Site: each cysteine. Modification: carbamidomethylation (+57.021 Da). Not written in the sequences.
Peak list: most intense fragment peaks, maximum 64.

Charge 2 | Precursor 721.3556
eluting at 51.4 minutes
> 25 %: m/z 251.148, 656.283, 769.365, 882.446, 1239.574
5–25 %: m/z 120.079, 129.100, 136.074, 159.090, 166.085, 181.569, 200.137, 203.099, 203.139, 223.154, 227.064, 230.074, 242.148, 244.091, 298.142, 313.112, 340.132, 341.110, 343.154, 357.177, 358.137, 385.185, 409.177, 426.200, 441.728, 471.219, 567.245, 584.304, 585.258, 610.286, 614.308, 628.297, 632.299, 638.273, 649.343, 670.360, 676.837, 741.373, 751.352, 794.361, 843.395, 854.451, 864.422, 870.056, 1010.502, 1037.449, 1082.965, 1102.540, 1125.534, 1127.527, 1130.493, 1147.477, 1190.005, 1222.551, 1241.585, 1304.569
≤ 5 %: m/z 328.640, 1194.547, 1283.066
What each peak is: 203.139 y2, 251.148 b2, 656.283 b6, 328.640 b6^2+, 769.365 b7, 385.185 b7^2+, 882.446 b8, 441.728 b8^2+, 1010.502 b9, 1125.534 b10, 1239.574 b11, 676.837 b12^2+, 638.273 b6-18, 751.352 b7-18, 1222.551 b11-17, 223.154 a2, 741.373 a7, 854.451 a8, 230.074 internal DN, 242.148 internal LQ, 244.091 internal QD, 357.177 internal LQD, 358.137 internal QDN, 471.219 internal LQDN
Likeliest peptide: HLSCSALLQDNIA
Match confidence: 0.99
Theoretical neutral mass: 1440.7031 Da; Mass error: -4.5 ppm; Share of listed intensity explained: 62%; Bonds covered: 8 of 12; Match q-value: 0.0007; Source protein: Lysozyme C (LYZ, P61626); Organism: Homo sapiens; Order not shown by the fragments: H1-L2, S3-A6

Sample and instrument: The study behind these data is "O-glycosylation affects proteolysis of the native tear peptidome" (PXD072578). In terms of species, the sample is from Homo sapiens. Recorded for this sample: material: tear fluid; extract: endogenous peptides (10 kDa filtrate). The peptides were measured without protease digestion. Fragmentation was carried out by HCD, with Orbitrap Eclipse as the instrument.